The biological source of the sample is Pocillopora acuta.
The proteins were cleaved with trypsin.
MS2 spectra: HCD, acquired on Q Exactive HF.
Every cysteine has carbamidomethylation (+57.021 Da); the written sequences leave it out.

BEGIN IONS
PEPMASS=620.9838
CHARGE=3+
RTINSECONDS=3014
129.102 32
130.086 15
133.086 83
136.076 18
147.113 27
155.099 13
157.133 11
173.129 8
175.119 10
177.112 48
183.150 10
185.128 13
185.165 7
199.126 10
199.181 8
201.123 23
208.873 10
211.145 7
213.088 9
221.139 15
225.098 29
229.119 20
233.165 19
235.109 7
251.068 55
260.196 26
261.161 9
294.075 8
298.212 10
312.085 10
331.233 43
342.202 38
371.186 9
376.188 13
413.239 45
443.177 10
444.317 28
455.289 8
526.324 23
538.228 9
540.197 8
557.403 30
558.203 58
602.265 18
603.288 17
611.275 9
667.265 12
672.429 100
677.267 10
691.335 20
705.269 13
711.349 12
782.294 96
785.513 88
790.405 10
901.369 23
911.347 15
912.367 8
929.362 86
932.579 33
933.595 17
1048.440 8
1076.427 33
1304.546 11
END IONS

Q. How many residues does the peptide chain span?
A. 16 residues.

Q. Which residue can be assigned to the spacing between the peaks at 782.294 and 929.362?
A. gap=147.068; residue=phenylalanine (F); residue mass=147.068

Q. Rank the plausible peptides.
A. SHPDTEDFFLDIIALK
ID confidence: 0.99

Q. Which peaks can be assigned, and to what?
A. 147.113 is y(1), 260.196 is y(2), 331.233 is y(3), 444.317 is y(4), 557.403 is y(5), 672.429 is y(6), 785.513 is y(7), 932.579 is y(8), 225.098 is b(2), 538.228 is b(5), 667.265 is b(6), 782.294 is b(7), 929.362 is b(8), 1076.427 is b(9), 1304.546 is b(11), 129.102 is y(1)-H2O, 130.086 is y(1)-NH3, 911.347 is b(8)-H2O, 901.369 is a(8), 1048.440 is a(9), 157.133 is int IA-CO, 185.128 is int IA, 201.123 is int LD-CO, 213.088 is int PD, 229.119 is int LD, 233.165 is int FL-CO, 261.161 is int FL, 298.212 is int IIA, 342.202 is int LDI, 376.188 is int FLD, 413.239 is int DIIA, 443.177 is int PDTE, 455.289 is int LDII, 558.203 is int PDTED, 705.269 is int PDTEDF

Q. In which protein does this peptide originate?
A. VWFA domain-containing protein (pdam_00007340, A0A3M6V1K1, Pocillopora damicornis), residues 144 to 159; it is shared, with other genes numbering 1.